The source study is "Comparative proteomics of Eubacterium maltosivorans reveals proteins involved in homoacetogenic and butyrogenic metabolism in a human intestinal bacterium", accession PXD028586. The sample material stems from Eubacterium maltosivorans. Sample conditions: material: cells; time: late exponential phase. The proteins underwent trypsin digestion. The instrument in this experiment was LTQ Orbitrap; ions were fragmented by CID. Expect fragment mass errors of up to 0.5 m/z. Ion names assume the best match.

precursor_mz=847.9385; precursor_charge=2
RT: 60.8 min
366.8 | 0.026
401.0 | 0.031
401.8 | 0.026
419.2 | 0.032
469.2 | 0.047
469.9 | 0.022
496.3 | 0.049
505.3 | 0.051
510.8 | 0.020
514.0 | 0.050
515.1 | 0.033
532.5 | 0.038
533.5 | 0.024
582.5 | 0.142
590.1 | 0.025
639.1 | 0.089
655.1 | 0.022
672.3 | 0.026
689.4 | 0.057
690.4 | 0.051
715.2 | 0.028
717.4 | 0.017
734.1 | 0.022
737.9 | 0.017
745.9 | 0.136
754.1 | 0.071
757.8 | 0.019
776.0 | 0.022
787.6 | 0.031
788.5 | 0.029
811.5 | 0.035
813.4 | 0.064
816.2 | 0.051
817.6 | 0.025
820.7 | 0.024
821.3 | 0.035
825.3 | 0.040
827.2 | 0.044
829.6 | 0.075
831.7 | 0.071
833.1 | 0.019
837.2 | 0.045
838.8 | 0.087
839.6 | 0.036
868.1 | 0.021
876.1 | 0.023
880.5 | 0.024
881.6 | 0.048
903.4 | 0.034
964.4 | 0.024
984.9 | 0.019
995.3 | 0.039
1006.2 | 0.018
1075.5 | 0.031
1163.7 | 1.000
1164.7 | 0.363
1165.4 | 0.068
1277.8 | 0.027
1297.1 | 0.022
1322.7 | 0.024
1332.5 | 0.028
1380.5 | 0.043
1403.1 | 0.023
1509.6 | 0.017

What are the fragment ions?
y10 at 1163.7, y10(2+) at 582.5, y11(2+) +I at 639.1, y13(2+) +ET at 754.1, b4 at 419.2, b5 +I at 532.5, parent-18(2+) at 838.8, y10 M+1 at 1164.7

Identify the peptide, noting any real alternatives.
#1 TSETIPYDVVKESAR: 99%

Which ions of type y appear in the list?
y10, y11 and y13.

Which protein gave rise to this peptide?
Foldase (CPZ25_006160, A0A4P9C627), residues 207 to 221.

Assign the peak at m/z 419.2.
m/z: 419.2 | Ion: b4 | Description: the first 4 residues (TSET), charge 1+

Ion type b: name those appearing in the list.
b4 and b5.